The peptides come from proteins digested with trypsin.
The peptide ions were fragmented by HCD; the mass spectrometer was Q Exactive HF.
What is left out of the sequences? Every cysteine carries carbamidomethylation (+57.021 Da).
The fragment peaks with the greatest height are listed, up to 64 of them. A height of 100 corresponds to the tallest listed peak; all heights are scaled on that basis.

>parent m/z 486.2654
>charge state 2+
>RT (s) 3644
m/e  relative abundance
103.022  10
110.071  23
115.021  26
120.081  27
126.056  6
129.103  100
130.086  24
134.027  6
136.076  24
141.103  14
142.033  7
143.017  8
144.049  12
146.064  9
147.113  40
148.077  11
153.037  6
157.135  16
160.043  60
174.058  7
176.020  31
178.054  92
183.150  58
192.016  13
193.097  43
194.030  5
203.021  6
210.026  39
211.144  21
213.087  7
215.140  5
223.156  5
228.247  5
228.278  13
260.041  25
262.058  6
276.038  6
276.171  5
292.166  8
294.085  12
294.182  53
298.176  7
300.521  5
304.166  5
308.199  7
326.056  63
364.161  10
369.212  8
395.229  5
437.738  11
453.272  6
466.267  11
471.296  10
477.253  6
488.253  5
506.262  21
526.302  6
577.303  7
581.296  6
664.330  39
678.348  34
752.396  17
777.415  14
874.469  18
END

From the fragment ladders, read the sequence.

The precursor sits at m/z 486.2654 with charge 2+, so the neutral mass is 970.516 Da.

y series read C-terminus first; origin at water plus a proton (19.018):
y1 147.113: +128.095 = K
y2 294.182: +147.069 = F
y4 506.262: +212.080 = a gap consistent with D + P
y5 577.303: +71.041 = A
y6 664.330: +87.027 = S
y7 777.415: +113.085 = L/I
y8 874.469: +97.054 = P
Gap between the last y ion and the whole peptide (MH+): 97.05 = P

From a start of one proton (1.007), the b ions read from the N-terminal end:
b 308.199: +307.192 = a gap (residues unknown)
b 395.229: +87.030 = S
b 466.267: +71.038 = A
b 678.348: +212.081 = a gap consistent with D + P
Taking water and the last b ion from MH+ leaves 275.16 = a gap consistent with F + K

Combined: PPLSA<212.081>FK. These steps give only the mass of each gap. Read L as L or I.

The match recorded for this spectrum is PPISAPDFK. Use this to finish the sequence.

Gap 212.081 -> PD (212.080)
Total: 970.512 Da calculated, 970.516 Da from the precursor.

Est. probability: 99%
Ions assigned: y1-18 = 129.103; y2 = 294.182; y1 = 147.113; y6 = 664.330; b7 = 678.348; imm F = 120.081; y1-17 = 130.086; y4 = 506.262; y8 = 874.469; y7 = 777.415; b5 = 466.267; y8^2 = 437.738; internal PISA = 369.212; internal PIS = 298.176; y5 = 577.303; b3 = 308.199; internal PISAPD = 581.296; y4-18 = 488.253; y2-18 = 276.171; b4 = 395.229